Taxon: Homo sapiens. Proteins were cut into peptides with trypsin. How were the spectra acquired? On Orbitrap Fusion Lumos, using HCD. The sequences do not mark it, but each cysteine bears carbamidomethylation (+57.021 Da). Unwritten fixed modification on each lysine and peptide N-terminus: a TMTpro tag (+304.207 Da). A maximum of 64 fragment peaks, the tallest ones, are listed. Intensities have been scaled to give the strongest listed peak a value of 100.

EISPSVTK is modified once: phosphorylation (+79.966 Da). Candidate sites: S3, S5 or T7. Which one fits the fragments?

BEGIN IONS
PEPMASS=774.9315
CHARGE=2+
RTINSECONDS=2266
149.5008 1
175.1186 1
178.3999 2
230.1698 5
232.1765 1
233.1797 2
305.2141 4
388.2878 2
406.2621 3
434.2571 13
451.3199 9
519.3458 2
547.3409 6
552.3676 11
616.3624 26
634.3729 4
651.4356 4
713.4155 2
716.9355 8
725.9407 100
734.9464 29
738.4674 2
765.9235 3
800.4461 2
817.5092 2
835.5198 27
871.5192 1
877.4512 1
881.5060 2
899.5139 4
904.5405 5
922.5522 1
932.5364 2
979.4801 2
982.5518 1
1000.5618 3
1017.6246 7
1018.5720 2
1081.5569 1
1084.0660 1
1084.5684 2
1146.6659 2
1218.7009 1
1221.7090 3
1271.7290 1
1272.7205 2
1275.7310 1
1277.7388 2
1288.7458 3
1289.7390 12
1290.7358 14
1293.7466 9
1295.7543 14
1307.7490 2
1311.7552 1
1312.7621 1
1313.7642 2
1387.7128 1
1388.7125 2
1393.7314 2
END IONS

The modification is located at S3, i.e. EIS[Phospho]PSVTK. The observation of y4 at 738.4674 and y5 at 835.5198 is consistent with S3 and inconsistent with S5. y2 at 552.3676, y3 at 651.4356 and y5 at 835.5198 will fit S3 but will not fit T7.

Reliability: 0.99
Identified fragments:
ion	m/z
y1	451.32
y2	552.37
y3	651.44
y4	738.47
y5	835.52
b1	434.26
b2	547.34
y5-H2O	817.51
y6-H3PO4	904.54
y7-H3PO4	1017.62
b3-H3PO4	616.36
b4-H3PO4	713.42
b5-H3PO4	800.45
b6-H3PO4	899.51
b6-H2O	979.48
b7-H3PO4	1000.56
a1	406.26
a2	519.35
prec-H3PO4(2+)	725.94
prec-H2O(2+)	765.92
intact tag	305.21